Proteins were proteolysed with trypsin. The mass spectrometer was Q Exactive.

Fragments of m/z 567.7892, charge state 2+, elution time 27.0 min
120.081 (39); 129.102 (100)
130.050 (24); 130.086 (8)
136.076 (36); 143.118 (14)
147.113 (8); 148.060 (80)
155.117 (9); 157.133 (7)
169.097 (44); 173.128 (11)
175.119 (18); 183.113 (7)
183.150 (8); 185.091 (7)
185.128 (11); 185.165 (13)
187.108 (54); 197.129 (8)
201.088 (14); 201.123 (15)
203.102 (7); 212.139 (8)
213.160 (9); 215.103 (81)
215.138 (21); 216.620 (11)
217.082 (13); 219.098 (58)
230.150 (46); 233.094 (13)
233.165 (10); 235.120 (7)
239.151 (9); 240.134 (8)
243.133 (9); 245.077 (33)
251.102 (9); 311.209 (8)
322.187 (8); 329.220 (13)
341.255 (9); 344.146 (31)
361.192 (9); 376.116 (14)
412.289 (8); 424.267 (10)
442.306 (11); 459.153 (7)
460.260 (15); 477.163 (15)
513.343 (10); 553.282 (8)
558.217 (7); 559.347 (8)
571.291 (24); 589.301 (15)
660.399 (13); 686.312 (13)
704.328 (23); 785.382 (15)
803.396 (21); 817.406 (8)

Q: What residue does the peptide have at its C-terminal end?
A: E = glutamate.

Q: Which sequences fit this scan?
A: VDEMTKVIAE
Confidence: very strong
Also possible: none

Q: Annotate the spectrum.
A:
148.060: y_1
219.098: y_2
559.347: y_5
660.399: y_6
215.103: b_2
344.146: b_3
704.328: b_6
803.396: b_7
130.050: y_1-H2O
201.088: y_2-H2O
322.187: y_6-NH3++
558.217: b_5-H2O
686.312: b_6-H2O
785.382: b_7-H2O
187.108: a_2
311.209: TKV-H2O internal
329.220: TKV internal
341.255: KVI internal
361.192: MTK internal
376.116: DEM internal
412.289: KVIA internal
442.306: TKVI internal
460.260: MTKV internal
477.163: DEMT internal

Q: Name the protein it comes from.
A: 60S ribosomal protein L36 (AA0117_g7793, A0A177DP75, Alternaria alternata), residues 91 to 100.

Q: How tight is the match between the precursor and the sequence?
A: Calculated m/z: 567.7892; error: 0.0 ppm.

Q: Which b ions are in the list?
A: b2, b3, b6 and b7.